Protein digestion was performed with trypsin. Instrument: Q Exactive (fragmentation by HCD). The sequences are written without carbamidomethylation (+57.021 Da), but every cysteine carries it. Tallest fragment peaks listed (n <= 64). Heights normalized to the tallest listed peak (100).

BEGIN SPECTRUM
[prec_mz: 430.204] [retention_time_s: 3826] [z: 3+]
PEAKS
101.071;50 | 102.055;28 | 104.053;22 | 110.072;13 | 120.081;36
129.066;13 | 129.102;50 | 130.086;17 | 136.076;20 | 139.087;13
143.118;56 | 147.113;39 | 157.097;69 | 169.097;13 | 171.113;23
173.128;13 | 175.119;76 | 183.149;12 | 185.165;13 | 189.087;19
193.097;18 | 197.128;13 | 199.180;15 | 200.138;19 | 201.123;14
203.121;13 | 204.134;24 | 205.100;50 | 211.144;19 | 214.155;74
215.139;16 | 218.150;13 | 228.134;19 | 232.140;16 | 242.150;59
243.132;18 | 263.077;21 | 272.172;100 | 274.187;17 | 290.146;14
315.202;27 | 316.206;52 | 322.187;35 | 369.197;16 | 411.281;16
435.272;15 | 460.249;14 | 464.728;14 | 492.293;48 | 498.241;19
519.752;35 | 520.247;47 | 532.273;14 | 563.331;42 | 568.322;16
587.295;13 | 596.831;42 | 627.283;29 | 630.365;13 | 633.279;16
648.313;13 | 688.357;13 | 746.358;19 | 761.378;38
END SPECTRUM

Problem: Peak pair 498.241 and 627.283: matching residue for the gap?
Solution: Gap of 129.042 observed, consistent with residue mass 129.043 for glutamate (E).

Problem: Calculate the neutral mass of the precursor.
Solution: 1287.590 Da, the result of (m/z minus 1.00728) times 3.

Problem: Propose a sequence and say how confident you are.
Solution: TMQSTLEEHGR, secure, 99%

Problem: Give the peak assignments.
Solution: y1 = 175.119 | y2 = 232.140 | y3 = 369.197 | y4 = 498.241 | y5 = 627.283 | y8^2 = 464.728 | y9-H2O^2 = 519.752 | y9-NH3^2 = 520.247 | a2 = 205.100 | imm. Q = 101.071 | imm. E = 102.055 | imm. M = 104.053 | imm. H = 110.072

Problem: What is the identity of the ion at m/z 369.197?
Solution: The ion y3 accounts for m/z 369.197: the last 3 residues (HGR), charge 1+.